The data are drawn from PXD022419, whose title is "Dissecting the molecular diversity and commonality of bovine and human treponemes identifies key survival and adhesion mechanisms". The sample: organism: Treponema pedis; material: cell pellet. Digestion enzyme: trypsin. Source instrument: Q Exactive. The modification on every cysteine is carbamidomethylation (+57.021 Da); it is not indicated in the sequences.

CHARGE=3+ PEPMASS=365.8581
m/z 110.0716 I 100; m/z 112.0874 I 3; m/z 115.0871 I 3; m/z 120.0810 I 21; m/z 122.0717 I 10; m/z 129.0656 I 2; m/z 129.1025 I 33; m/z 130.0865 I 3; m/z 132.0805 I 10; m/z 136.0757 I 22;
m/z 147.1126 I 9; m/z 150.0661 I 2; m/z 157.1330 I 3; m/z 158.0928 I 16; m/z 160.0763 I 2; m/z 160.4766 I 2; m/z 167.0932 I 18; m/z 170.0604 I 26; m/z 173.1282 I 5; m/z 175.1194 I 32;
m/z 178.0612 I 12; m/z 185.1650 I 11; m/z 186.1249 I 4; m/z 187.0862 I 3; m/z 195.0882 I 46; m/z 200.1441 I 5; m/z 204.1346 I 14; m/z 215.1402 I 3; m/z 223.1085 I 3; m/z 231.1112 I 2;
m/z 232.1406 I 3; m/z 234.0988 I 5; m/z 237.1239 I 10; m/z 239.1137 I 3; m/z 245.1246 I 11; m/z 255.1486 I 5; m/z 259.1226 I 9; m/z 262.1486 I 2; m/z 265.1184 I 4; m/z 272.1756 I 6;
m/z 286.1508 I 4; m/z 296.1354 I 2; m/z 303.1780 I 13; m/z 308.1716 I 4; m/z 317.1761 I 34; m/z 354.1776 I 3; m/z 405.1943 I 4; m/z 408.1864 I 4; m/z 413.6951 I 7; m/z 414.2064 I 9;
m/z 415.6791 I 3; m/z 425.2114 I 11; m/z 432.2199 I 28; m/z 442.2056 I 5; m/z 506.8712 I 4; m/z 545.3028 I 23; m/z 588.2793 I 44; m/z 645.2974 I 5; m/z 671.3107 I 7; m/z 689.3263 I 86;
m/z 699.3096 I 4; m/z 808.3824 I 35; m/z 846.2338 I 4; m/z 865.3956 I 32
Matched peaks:
175.12 → y1 +R
262.15 → y2 +S
425.21 → y3 +Y
588.28 → y4 +Y
689.33 → y5 +T
413.70 → y6^2 +H
442.21 → y7^2 +G
158.09 → y1-NH3
245.12 → y2-NH3
408.19 → y3-NH3
671.31 → y5-H2O
808.38 → y6-H2O
865.40 → y7-H2O
185.17 → a2
167.09 → int. GH-CO
195.09 → int. GH
237.12 → int. TY-CO
239.11 → int. HT
265.12 → int. TY
296.14 → int. GHT
308.17 → int. LGH
110.07 → imm. H
112.09 → imm. R-NH3
136.08 → imm. Y
Peptide matches: {"VLGHTYYSR": "confident, 99%"}
Chemical formula: C50H74N14O14
Error: +1.4 ppm
Explained intensity: 60%
From protein: Lipoprotein (TPE_1915, S6A8T5)
Position in protein: 682-690
Precursor neutral mass: 1094.552 Da
Residues whose order the peaks leave open: V1-L2